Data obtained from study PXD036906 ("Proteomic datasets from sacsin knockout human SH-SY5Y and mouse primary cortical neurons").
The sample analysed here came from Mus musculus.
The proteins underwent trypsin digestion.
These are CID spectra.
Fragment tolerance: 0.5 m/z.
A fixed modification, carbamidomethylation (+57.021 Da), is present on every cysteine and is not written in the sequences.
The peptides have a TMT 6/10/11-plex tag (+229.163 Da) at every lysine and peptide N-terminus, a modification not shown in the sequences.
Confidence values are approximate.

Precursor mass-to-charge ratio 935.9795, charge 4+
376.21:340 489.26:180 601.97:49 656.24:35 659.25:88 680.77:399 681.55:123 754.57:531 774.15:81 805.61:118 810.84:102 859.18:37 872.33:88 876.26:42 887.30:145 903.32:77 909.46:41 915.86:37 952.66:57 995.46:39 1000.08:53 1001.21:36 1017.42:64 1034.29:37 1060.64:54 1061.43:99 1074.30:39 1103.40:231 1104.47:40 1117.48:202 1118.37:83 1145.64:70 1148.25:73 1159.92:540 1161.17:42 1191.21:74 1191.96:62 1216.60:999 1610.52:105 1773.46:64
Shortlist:
1) VEQLCSGAAYCQFMDMLFPGCISLKK (good)
Modifications: only the fixed ones; Chemical formula: C157[13C]12H269N36[15N]3O45S5; Bond coverage: 8 of 25; Protein's organism: Mus musculus; Observed mass: 3739.889 Da
Marked peaks: [(376.21, "y1"), (680.77, "y8++"), (754.57, "y9++"), (810.84, "y10++"), (872.33, "b13++"), (995.46, "b15++"), (1061.43, "b16++"), (1074.30, "b8"), (1117.48, "b17++"), (1145.64, "b9"), (1191.21, "b18++")]